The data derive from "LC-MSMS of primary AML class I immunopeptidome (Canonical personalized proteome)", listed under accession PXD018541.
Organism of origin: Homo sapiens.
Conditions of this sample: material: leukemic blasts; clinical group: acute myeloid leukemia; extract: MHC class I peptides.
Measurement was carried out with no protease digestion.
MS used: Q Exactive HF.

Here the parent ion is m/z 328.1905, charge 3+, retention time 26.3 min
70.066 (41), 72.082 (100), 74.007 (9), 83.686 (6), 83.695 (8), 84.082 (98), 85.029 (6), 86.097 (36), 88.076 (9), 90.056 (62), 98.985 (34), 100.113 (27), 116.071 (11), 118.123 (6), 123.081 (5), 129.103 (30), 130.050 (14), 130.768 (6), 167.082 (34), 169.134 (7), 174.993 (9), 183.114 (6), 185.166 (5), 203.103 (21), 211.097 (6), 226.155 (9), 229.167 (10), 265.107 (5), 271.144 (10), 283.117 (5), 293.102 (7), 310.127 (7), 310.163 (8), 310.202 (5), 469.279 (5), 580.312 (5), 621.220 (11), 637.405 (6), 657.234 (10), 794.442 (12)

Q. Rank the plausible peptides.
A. KPKDPVEVA [98%]

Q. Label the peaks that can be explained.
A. 70.066 -> immonium P; 72.082 -> immonium V; 84.082 -> immonium K-NH3; 90.056 -> y1; 226.155 -> b2; 469.279 -> b4; 794.442 -> b7